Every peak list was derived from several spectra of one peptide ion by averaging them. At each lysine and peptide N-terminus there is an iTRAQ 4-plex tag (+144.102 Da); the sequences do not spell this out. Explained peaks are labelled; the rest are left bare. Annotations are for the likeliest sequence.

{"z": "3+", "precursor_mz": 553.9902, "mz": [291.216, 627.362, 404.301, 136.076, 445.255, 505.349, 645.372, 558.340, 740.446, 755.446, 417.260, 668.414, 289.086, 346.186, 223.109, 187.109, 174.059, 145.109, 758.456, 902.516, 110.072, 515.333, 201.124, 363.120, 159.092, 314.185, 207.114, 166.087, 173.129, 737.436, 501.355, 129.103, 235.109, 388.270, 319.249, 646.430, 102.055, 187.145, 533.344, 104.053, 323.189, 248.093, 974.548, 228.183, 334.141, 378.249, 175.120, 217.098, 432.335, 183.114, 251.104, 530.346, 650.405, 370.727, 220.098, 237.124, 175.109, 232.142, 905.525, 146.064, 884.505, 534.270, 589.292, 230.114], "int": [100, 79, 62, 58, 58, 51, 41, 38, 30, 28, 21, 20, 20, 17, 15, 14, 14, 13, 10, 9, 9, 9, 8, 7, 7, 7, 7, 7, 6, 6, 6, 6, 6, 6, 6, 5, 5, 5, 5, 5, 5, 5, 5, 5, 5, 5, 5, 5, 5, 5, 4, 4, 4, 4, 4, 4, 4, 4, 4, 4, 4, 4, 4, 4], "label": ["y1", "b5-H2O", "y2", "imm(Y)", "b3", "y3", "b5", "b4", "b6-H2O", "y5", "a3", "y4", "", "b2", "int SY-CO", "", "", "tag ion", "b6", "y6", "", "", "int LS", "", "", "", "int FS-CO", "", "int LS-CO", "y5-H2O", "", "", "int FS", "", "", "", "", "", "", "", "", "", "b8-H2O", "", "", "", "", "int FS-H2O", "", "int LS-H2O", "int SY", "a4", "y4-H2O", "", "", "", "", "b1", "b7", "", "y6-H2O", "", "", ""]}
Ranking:
1) SNVLSIFSYTLK (prob. 0.99)
Modified residues: only the fixed ones
Molecular formula: C72[13C]6H126N16[15N]2O21
Intensity explained: 78%

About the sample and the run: Sample from Plasmodium falciparum. Fragmentation technique: HCD.